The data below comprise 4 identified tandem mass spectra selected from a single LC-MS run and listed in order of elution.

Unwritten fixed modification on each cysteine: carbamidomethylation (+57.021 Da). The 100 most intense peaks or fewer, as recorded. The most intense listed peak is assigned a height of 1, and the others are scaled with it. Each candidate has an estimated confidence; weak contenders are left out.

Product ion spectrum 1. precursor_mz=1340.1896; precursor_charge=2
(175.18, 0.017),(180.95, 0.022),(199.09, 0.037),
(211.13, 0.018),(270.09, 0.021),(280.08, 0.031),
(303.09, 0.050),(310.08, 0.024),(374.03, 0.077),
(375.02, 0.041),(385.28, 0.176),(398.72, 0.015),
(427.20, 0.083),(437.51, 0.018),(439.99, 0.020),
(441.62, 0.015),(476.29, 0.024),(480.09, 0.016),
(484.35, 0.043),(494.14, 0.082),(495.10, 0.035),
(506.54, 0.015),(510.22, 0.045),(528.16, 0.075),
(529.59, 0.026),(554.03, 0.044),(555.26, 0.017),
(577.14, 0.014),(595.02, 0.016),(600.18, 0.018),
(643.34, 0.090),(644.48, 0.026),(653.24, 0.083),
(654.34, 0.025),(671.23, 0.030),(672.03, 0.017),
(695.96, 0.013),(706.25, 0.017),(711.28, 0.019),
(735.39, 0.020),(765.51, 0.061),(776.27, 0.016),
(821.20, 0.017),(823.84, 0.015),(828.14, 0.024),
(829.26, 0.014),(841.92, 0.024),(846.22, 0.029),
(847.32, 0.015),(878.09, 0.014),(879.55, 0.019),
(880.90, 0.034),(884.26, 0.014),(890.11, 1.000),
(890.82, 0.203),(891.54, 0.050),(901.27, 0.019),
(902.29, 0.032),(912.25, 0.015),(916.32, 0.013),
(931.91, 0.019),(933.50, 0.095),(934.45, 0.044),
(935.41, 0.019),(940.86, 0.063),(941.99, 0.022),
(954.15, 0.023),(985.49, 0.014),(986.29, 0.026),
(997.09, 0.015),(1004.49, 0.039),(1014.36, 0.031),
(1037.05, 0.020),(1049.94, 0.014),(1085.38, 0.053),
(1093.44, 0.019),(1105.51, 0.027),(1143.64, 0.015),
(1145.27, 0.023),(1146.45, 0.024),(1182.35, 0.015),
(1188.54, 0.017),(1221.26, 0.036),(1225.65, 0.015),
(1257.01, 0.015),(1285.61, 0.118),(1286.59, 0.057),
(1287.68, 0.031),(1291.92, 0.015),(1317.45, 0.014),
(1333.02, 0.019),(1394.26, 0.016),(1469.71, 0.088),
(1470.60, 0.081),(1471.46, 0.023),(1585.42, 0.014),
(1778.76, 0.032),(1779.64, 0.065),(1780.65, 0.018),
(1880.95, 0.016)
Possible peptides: {"[Acetyl]-MEAPTVETPPDPSPPSAPAPALVPLR": "99%"}
Formula: C120H191N29O38S
Bond coverage: 11 of 25
Protein match: Unconventional prefoldin RPB5 interactor 1 (URI1, O94763)
Order taken from the database: M1-E2, P4-V6, E7-T8, P9-D11, P12-S13, P14-S16, P18-A19, P20-L22, P24-R26
Labelled peaks:
* 385.28 = y3
* 484.35 = y4
* 765.51 = y7
* 933.50 = y9
* 1004.49 = y10
* 1285.61 = y13
* 1469.71 = y15
* 735.39 = y15²⁺
* 1778.76 = y18
* 890.11 = y18²⁺
* 303.09 = b2
* 374.03 = b3
* 671.23 = b6
* 270.09 = y2-H2O
* 554.03 = b5-H2O
* 653.24 = b6-H2O
* 643.34 = a6 or y13²⁺
* 654.34 = b6-H2O 13C
* 934.45 = y9 13C
* 1286.59 = y13 13C
* 1470.60 = y15 13C

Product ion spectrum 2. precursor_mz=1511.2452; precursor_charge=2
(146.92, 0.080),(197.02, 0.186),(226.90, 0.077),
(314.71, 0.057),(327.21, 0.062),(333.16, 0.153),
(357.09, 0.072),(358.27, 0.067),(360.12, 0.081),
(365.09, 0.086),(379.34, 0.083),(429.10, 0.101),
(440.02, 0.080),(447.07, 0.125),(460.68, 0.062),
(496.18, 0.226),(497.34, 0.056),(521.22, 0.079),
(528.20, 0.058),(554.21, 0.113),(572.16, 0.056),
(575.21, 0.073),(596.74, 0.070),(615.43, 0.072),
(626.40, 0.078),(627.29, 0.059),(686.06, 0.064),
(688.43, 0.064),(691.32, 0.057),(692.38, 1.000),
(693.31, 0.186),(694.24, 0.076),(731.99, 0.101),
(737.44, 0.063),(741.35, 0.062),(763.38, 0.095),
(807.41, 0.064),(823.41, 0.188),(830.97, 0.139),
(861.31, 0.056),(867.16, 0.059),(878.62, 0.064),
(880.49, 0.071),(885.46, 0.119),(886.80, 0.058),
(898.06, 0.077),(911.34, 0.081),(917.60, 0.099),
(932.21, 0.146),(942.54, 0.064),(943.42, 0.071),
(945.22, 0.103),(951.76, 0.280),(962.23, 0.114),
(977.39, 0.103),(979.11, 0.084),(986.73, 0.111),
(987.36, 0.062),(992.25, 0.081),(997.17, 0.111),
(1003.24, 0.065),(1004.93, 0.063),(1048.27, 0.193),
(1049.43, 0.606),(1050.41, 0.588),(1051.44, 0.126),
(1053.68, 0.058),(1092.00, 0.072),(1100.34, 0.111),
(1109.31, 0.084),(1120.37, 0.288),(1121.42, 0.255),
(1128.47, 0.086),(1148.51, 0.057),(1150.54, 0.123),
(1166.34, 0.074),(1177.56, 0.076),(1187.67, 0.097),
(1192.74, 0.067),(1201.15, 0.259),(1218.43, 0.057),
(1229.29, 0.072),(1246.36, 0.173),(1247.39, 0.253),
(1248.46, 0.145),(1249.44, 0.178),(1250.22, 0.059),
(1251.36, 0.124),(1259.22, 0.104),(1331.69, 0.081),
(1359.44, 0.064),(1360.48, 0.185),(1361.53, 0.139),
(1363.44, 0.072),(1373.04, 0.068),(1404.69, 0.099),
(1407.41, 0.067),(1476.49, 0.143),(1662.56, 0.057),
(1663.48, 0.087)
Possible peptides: {"YLATGDFGGNLHIWNLEAPEMPVYSVK": "99%"}
Formula: C140H205N33O40S
Bond coverage: 14 of 26
Protein match: Dynein axonemal assembly factor 10 (DNAAF10, Q96MX6)
Order taken from the database: Y1-L2, A3-D6, F7-L11, N15-L16, P19-E20, P22-V23, S25-V26
Labelled peaks:
* 146.92 = y1
* 333.16 = y3
* 496.18 = y4
* 692.38 = y6
* 823.41 = y7
* 1049.43 = y9
* 1120.37 = y10
* 1249.44 = y11
* 1476.49 = y13
* 1201.15 = y21²⁺
* 1373.04 = y25²⁺
* 1109.31 = b11
* 1246.36 = b12
* 1359.44 = b13
* 807.41 = b8-H2O
* 1229.29 = b12-NH3
* 1218.43 = a12
* 497.34 = y4 13C
* 693.31 = y6 13C
* 1121.42 = y10 13C

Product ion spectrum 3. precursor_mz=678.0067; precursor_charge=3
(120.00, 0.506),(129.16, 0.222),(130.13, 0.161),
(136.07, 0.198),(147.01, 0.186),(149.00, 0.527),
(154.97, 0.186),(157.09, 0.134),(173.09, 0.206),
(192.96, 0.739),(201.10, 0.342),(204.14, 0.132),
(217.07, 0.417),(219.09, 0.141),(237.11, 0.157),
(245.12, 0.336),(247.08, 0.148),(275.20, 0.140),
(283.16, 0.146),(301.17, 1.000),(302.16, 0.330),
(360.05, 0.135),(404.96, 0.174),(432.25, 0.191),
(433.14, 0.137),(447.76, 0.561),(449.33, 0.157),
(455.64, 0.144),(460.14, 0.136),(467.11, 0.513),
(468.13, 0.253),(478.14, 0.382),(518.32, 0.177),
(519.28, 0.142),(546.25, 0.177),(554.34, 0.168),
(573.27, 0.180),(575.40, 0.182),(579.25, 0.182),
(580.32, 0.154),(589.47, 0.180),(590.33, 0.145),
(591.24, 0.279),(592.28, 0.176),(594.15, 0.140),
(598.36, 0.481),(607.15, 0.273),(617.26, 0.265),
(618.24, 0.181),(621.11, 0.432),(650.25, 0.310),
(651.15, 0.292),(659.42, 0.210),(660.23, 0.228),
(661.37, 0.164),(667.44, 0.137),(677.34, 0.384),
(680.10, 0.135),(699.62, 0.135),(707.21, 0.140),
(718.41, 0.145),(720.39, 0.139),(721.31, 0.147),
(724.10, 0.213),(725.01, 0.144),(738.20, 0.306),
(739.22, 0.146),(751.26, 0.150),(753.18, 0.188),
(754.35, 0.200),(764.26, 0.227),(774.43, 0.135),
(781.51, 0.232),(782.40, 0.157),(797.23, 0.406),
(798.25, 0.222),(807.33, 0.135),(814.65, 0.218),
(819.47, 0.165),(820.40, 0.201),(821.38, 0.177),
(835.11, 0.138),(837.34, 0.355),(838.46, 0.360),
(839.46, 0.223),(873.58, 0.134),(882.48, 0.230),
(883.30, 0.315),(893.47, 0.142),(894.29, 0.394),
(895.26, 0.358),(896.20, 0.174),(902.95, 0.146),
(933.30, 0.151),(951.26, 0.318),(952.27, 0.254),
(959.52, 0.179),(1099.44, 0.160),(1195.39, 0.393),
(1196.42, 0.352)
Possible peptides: {"LSYNIM[Oxidation]VPFGPFAFMPGK": "99%"}
Formula: C98H142N20O23S2
Bond coverage: 15 of 17
Protein match: Unconventional prefoldin RPB5 interactor 1 (URI1, O94763)
Order taken from the database: L1-S2, P8-F9
Labelled peaks:
* 147.01 = y1
* 204.14 = y2
* 301.17 = y3
* 432.25 = y4
* 579.25 = y5
* 650.25 = y6
* 797.23 = y7
* 894.29 = y8
* 447.76 = y8²⁺
* 951.26 = y9
* 1195.39 = y11
* 598.36 = y11²⁺
* 835.11 = y15²⁺
* 201.10 = b2
* 478.14 = b4
* 591.24 = b5
* 738.20 = b6
* 837.34 = b7
* 460.14 = b4-H2O
* 573.27 = b5-H2O
* 173.09 = a2
* 721.31 = y13²⁺ or b6-NH3
* 120.00 = immonium F
* 136.07 = immonium Y
* 739.22 = b6 13C
* 798.25 = y7 13C
* 1196.42 = y11 13C

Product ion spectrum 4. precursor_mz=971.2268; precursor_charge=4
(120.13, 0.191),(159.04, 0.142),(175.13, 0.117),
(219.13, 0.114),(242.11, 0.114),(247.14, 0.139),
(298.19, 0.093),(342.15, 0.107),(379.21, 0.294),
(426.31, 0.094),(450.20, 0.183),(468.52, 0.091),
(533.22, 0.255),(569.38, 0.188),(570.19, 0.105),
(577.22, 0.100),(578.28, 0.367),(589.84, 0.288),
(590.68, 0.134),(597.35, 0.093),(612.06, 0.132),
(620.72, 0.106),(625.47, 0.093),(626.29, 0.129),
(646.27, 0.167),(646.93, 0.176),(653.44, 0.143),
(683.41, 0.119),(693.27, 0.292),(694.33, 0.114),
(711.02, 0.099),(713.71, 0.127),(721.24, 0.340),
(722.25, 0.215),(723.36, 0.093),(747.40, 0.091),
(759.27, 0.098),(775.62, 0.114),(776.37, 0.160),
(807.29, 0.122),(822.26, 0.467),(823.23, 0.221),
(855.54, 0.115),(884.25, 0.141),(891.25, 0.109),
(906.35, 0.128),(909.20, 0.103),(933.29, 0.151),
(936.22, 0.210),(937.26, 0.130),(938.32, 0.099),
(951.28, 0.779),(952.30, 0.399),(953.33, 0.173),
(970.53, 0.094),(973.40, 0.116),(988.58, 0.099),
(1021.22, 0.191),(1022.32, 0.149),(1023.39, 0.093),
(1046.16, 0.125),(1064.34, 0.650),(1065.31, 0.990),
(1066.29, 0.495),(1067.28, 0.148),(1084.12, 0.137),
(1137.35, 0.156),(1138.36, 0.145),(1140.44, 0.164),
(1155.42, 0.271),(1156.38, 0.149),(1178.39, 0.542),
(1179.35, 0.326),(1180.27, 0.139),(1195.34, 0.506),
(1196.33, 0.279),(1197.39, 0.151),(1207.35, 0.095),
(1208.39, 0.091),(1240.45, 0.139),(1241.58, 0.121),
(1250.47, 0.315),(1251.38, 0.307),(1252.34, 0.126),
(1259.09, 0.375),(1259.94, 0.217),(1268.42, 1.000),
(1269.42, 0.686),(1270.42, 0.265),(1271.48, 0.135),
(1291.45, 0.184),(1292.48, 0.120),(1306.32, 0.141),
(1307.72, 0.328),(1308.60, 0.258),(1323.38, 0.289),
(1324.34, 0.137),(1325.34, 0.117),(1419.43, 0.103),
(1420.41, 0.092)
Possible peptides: {"VFINICHSPSIPPPADVTEEELLQMLEEDQAGFR": "99%"}
Formula: C171H265N43O56S2
Bond coverage: 17 of 33
Protein match: PIH1 domain-containing protein 1 (PIH1D1, Q9NWS0)
Order taken from the database: V1-F2, I3-C6, S8-S10, P13-T18, E19-L23, G32-F33
Labelled peaks:
* 175.13 = y1
* 379.21 = y3
* 450.20 = y4
* 578.28 = y5
* 693.27 = y6
* 822.26 = y7
* 951.28 = y8
* 1064.34 = y9
* 1195.34 = y10
* 1323.38 = y11
* 1259.09 = y22²⁺
* 1307.72 = y23²⁺
* 247.14 = b2
* 747.40 = b6
* 884.25 = b7
* 1155.42 = b10
* 1268.42 = b11
* 683.41 = b12²⁺
* 973.40 = b18²⁺
* 933.29 = y8-H2O
* 1178.39 = y10-NH3
* 342.15 = b3-H2O
* 120.13 = immonium F
* 694.33 = y6 13C
* 823.23 = y7 13C
* 952.30 = y8 13C
* 1156.38 = b10 13C
* 1179.35 = y10-NH3 13C
* 1196.33 = y10 13C
* 1269.42 = b11 13C
* 1324.34 = y11 13C

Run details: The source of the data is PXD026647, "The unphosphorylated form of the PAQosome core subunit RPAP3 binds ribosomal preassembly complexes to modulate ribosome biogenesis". Species of origin: Homo sapiens. Transient FLAG-tagged expression in HEK293T cells; anti-FLAG M2 magnetic bead affinity purification; ammonium hydroxide elution; reduction, alkylation, trypsin digestion; MCX or C18 ZipTip cleanup; LC-MS/MS on an Orbitrap Fusion. Conditions of this sample: strain: HEK293T; material: cells; extract: anti-FLAG affinity purification. Protein cleavage by trypsin. Tandem mass spectra were obtained on Orbitrap Fusion. Fragment tolerance: 0.5 m/z.